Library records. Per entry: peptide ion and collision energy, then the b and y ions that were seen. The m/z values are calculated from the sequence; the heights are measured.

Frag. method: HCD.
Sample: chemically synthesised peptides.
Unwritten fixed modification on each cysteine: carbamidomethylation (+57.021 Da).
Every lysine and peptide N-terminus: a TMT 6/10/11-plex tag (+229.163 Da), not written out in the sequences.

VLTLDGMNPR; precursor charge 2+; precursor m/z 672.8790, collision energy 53
175.119	53	y1
272.172	57	y2
329.239	100	b1
386.215	5	y3
442.323	50	b2
517.255	3	y4
543.370	39	b3
574.277	55	y5
656.454	7	b4
771.481	22	b5
828.503	9	b6

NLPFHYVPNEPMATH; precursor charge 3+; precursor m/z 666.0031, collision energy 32
156.077	32	y1
257.124	9	y2
328.162	5	y3
344.213	2	b1
419.742	100	b5^2+
448.700	4	y8^2+
457.297	14	b2
459.202	2	y4
501.274	44	b6^2+
550.808	14	b7^2+
554.350	2	b3
556.255	20	y5
656.356	3	b9^2+
685.297	2	y6
701.418	53	b4
720.877	8	b10^2+
769.404	1	b11^2+
799.340	2	y7
834.924	2	b12^2+
838.477	8	b5
896.393	31	y8
995.461	5	y9
1001.541	5	b6
1100.609	8	b7
1158.525	3	y10

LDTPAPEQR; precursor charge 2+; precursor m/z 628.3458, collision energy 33
175.119	27	y1
303.178	94	y2
343.254	21	b1
432.220	1	y3
458.281	100	b2
529.273	8	y4
559.329	29	b3
600.310	3	y5
656.382	2	b4
697.363	26	y6
727.419	46	b5
798.410	59	y7
824.472	1	b6
913.437	14	y8
953.514	33	b7
1081.573	7	b8

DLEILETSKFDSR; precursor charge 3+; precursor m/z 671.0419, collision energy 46
175.119	20	y1
262.151	100	y2
345.197	41	b1
377.178	2	y3
458.281	20	b2
524.246	2	y4
535.296	1	y7^2+
587.324	73	b3
656.359	1	y9^2+
700.408	28	b4
712.901	1	y10^2+
813.492	10	b5
875.487	1	b11^2+
919.003	1	b12^2+
942.535	6	b6
968.536	1	y6
1043.582	2	b7
1069.584	2	y7
1198.627	2	y8
1311.711	3	y9

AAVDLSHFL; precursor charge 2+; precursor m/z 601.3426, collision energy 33
132.102	5	y1
279.170	12	y2
301.207	5	b1
372.244	4	b2
416.229	18	y3
462.261	71	b7^2+
471.313	6	b3
503.261	4	y4
535.795	24	b8^2+
586.340	37	b4
616.345	3	y5
699.424	25	b5
786.456	100	b6
923.515	6	b7

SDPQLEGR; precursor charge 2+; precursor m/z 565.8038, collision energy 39
175.119	14	y1
232.140	31	y2
317.202	7	b1
361.183	2	y3
432.229	100	b2
474.267	2	y4
529.282	2	b3
657.341	16	b4
699.378	96	y6
770.425	6	b5
814.405	2	y7
899.467	8	b6
956.489	3	b7

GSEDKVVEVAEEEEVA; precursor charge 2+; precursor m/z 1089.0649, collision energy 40
189.123	3	y2
287.192	5	b1
374.224	3	b2
503.266	6	b3
618.293	35	b4
651.869	100	b8^2+
701.403	40	b9^2+
736.922	30	b10^2+
801.443	28	b11^2+
865.964	19	b12^2+
930.486	10	b13^2+
975.551	7	b5
995.007	3	b14^2+
1074.620	6	b6
1173.688	5	b7
1302.731	7	b8
1401.799	2	b9

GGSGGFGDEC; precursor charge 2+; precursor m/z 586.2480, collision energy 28
179.048	100	y1
287.192	2	b1
308.091	12	y2
344.213	2	b2
423.118	3	y3
431.245	5	b3
480.139	4	y4
488.267	6	b4
545.288	45	b5
692.357	37	b6
749.378	28	b7
864.405	91	b8
993.448	78	b9

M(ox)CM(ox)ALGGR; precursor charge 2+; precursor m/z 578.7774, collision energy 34
175.119	100	y1
232.140	9	y2
289.162	28	y3
377.206	38	b1
402.246	19	y4
537.236	9	b2
684.272	12	b3
755.309	22	b4
780.349	19	y7
868.393	19	b5
982.436	9	b7

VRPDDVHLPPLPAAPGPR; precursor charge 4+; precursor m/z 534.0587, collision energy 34
213.627	3	y4^2+
329.193	1	y3
333.190	21	y7^2+
349.213	3	b4^2+
350.196	7	b7^3+
387.891	15	b8^3+
406.727	11	b5^2+
420.242	25	b9^3+
426.246	22	y4
438.259	1	y9^2+
452.593	2	b10^3+
456.261	10	b6^2+
486.785	24	y10^2+
490.287	3	b11^3+
497.283	12	y5
524.790	100	b7^2+
546.317	1	b13^3+
568.320	15	y6
581.333	75	b8^2+
629.859	5	b9^2+
665.373	68	y7
678.385	1	b10^2+
697.419	1	b4
734.927	5	b11^2+
778.457	4	y8
812.446	4	b5
875.510	9	y9
911.515	3	b6
972.562	2	y10
1048.574	2	b7
1161.658	5	b8

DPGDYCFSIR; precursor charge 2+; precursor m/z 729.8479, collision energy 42
175.119	62	y1
288.203	10	y2
345.197	100	b1
375.235	7	y3
442.250	2	b2
499.271	5	b3
522.303	6	y4
614.298	44	b4
682.334	4	y5
777.362	12	b5
845.397	27	y6
937.392	7	b6
960.424	2	y7
1017.446	3	y8
1084.461	2	b7
1114.499	34	y9

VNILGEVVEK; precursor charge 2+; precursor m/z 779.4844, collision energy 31
329.239	54	b1
376.276	49	y1
443.282	39	b2
505.318	35	y2
556.366	65	b3
604.387	36	y3
669.450	67	b4
703.455	32	y4
726.471	18	b5
832.498	14	y5
855.514	39	b6
889.519	100	y6
954.582	33	b7
1002.603	69	y7
1053.651	23	b8
1115.687	16	y8
1182.693	32	b9
1229.730	62	y9